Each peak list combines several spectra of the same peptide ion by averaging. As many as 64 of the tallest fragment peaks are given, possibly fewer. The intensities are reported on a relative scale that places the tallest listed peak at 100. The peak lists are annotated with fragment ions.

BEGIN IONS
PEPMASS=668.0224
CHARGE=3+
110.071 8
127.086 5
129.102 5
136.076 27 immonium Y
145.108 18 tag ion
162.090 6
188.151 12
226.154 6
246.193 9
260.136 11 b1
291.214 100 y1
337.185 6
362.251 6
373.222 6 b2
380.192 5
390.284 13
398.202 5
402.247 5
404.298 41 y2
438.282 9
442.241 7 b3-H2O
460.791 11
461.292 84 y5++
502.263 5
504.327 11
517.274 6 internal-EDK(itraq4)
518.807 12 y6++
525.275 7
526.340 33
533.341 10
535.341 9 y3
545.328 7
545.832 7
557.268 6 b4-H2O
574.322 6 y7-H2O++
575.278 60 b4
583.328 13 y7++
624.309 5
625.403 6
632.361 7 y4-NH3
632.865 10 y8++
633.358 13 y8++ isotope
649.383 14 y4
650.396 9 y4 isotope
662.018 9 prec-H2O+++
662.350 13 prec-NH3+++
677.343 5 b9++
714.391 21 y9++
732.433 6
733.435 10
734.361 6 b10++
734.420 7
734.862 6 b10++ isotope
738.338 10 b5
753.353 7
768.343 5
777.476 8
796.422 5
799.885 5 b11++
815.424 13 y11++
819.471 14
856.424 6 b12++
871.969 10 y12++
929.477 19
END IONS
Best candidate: (itraq4)-DLSDYVEDK(itraq4)NMIK(itraq4)
Estimated confidence: very high, 99%
Mods: an iTRAQ 4-plex tag on the N-terminus, an iTRAQ 4-plex tag on K9 and an iTRAQ 4-plex tag on K13 | Calculated monoisotopic mass: 2001.0454 Da | Explained intensity: 67% | Residues whose order the peaks leave open: S3-D4

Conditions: Organism: Plasmodium falciparum. These are HCD spectra.